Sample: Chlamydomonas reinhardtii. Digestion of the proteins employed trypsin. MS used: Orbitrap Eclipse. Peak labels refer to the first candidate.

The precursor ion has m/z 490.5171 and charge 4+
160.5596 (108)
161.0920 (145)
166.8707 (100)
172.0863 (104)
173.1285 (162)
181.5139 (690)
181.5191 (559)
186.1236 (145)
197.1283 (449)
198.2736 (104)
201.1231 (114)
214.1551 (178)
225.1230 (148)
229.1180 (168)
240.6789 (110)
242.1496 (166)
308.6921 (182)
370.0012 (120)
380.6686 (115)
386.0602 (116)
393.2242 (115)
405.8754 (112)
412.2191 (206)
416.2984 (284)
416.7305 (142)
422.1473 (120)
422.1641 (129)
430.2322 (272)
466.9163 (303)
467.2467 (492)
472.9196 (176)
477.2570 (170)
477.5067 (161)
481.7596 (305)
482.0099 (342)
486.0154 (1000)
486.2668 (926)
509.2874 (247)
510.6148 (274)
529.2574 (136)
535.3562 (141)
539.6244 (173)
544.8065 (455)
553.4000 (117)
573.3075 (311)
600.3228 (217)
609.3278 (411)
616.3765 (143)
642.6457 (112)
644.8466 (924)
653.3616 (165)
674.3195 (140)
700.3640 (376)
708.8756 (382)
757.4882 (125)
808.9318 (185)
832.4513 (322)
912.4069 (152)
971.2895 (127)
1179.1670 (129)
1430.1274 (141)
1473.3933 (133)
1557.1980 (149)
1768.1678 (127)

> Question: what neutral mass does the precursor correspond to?
Using (m/z − 1.00728) × 4, the mass is 1958.039 Da.

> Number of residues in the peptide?
Its length is 18 residues.

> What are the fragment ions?
y(3) = 416.2984, y(5) = 616.3765, y(5) 2+ = 308.6921, y(7) = 832.4513, y(7) 2+ = 416.7305, y(9) 2+ = 509.2874, y(10) 2+ = 544.8065, y(11) 2+ = 609.3278, y(12) 2+ = 644.8466, y(13) 2+ = 708.8756, y(13) 3+ = 472.9196, y(14) 3+ = 510.6148, y(15) 2+ = 808.9318, y(15) 3+ = 539.6244, y(16) 3+ = 573.3075, b(2) = 242.1496, b(4) = 430.2322, y(11)-H2O 2+ = 600.3228, y(13)-NH3 2+ = 700.3640, b(2)-NH3 = 225.1230, b(4)-H2O = 412.2191, b(6)-H2O = 653.3616, a(2) = 214.1551, p-H2O 4+ = 486.0154, internal SL-CO = 173.1285, internal GK = 186.1236, internal SL = 201.1231, p-H2O 4+ iso1 = 486.2668

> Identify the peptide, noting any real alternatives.
QLTSLQAEAGKSEAELKR
How sure: 99%

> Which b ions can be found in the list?
b2 and b4.